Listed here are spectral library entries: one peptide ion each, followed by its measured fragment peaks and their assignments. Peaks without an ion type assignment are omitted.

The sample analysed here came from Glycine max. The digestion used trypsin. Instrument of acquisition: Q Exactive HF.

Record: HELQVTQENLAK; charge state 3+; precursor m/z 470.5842
[101.0714,21] imm Q, [102.0552,7] imm E, [110.0715,100] imm H, [129.1022,30] y1-H2O, [130.0863,14] y1-NH3, [147.1125,24] y1, [200.1392,7] y2-H2O, [201.1237,6] y2-NH3
[218.1496,15] y2, [228.1339,4] int(QV), [230.1126,8] int(TQ), [239.1135,9] a2, [242.1494,4] int(LQ), [244.0927,6] int(EN), [249.0981,6] b2-H2O, [254.6289,7] b4²⁺
[258.1076,5] int(QE), [267.1083,44] b2, [331.2339,6] y3, [346.1757,4] b6-NH3²⁺, [354.6870,8] b6²⁺, [362.1810,23] b3-H2O, [380.1925,21] b3, [445.2777,10] y4
[480.2540,7] a4, [508.2509,51] b4, [574.3193,15] y5, [579.3218,4] a5, [607.3210,14] b5, [685.3522,13] y6-NH3, [690.3496,4] b6-H2O, [702.3749,16] y6
ID confidence: firm, 99%

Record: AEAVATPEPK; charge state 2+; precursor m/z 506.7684
[72.0814,17] imm V, [74.0607,13] imm T, [84.0451,7] imm E-H2O, [84.0813,7] imm K-NH3, [102.0553,26] imm E, [129.1022,10] y1-H2O, [130.0864,7] y1-NH3, [143.1177,23] int(AV-CO)
[147.1124,7] y1, [171.1125,17] int(AV), [173.0918,80] a2, [199.1073,5] int(TP), [201.0865,100] b2, [226.1541,10] y2-H2O, [227.1021,13] int(PE), [242.1482,2] int(AVA)
[244.1651,62] y2, [272.1235,46] b3, [328.1496,3] int(TPE), [343.1987,6] a4, [355.1965,6] y3-H2O, [371.1935,2] b4, [399.1868,2] int(ATPE), [470.2602,37] y4
[571.3049,11] y5, [624.3281,9] y6-H2O, [642.3438,21] y6, [741.4094,9] y7, [812.4493,18] y8
ID confidence: firm, 99%

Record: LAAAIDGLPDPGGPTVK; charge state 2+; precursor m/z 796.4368
[115.0859,2] int(AA-CO), [129.1017,1] y1-H2O, [143.0817,4] int(AA), [147.1117,3] y1, [157.1335,9] a2, [185.1284,24] b2, [211.1440,7] int(LP), [212.1024,2] int(PGG)
[214.1186,8] int(AAA), [229.1176,2] int(ID), [256.1652,40] b3, [286.1393,6] int(IDG), [299.2077,13] a4, [300.1551,3] int(AID), [327.2021,27] b4, [357.1757,6] int(AIDG)
[371.1909,3] int(AAID), [399.2242,2] int(IDGL), [410.2035,4] int(PGGPT), [412.2912,5] a5, [426.2697,3] y4-H2O, [440.2856,2] b5, [444.2809,8] y4, [501.3037,4] y5
[509.2713,8] int(PGGPTV), [541.2974,6] y6-NH3, [558.3232,2] y6, [584.3388,3] a7, [594.3218,2] b7-H2O, [612.3348,6] b7, [637.3664,3] y7-H2O, [655.3766,100] y7
[770.4068,3] y8, [867.4557,42] y9, [980.5439,3] y10, [1037.5599,12] y11, [1152.5870,16] y12, [1265.6766,6] y13
ID confidence: firm, 99%